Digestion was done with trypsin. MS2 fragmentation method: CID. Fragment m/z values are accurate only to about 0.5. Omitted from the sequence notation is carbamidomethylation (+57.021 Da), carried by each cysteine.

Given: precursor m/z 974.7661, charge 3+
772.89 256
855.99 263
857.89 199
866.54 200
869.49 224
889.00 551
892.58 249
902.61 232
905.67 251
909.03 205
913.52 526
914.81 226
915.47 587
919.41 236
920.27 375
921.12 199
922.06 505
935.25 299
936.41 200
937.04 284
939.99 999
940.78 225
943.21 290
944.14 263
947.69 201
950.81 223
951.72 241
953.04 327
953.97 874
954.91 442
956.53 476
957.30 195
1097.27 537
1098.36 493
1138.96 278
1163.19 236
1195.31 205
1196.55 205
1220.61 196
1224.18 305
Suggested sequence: NFEM[+15.9949]CQEFEQNASAFLQWIQETR (0.60) / another sequence or form (0.40)
Precursor neutral mass: 2921.276 Da
Peak identities: b12++ (772.89); b18++ (1138.96); y9 (1220.61)